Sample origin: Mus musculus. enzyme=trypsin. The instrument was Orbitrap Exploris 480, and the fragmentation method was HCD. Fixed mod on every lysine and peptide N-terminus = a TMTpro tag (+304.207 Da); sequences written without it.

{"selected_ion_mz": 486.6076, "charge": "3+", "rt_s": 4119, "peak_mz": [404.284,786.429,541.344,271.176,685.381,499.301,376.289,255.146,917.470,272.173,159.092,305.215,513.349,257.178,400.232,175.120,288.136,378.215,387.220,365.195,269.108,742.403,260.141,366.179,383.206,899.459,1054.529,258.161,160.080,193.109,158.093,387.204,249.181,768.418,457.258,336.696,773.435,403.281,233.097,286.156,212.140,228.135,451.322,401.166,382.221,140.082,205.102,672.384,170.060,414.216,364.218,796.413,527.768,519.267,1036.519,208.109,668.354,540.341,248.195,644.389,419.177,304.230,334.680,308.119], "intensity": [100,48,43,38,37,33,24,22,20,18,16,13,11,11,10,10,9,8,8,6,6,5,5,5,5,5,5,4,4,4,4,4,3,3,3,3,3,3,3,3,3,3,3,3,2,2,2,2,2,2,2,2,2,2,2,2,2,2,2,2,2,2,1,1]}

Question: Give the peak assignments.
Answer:
y1	175.120
y2	272.173
y3	400.232
y4	499.301
y5	685.381
y6	786.429
y7	917.470
y8	1054.529
y8^2	527.768
b1	404.284
b2	541.344
b2^2	271.176
b3	672.384
b3^2	336.696
b4	773.435
b4^2	387.220
y1-NH3	158.093
y2-NH3	255.146
y3-H2O	382.221
y3-NH3	383.206
y5-NH3	668.354
y5-NH3^2	334.680
y6-H2O	768.418
y7-H2O	899.459
y8-H2O	1036.519
b4-H2O^2	378.215
a1	376.289
a2	513.349
a3	644.389
int MT-CO	205.102
int VQ	228.135
int MT	233.097
int WV-CO	258.161
int TW-CO	260.141
int HM	269.108
int WV	286.156
int TW	288.136
int TWV	387.204
int MTW-H2O	401.166
int WVQ	414.216
int MTW	419.177
imm(W)	159.092
cleaved tag	305.215

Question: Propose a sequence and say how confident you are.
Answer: VHMTWVQPR
Confidence: 0.99

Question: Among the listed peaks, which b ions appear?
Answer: b1, b2, b3 and b4.

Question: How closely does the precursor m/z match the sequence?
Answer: Theoretical m/z = 486.6051, thus error = +5.2 ppm.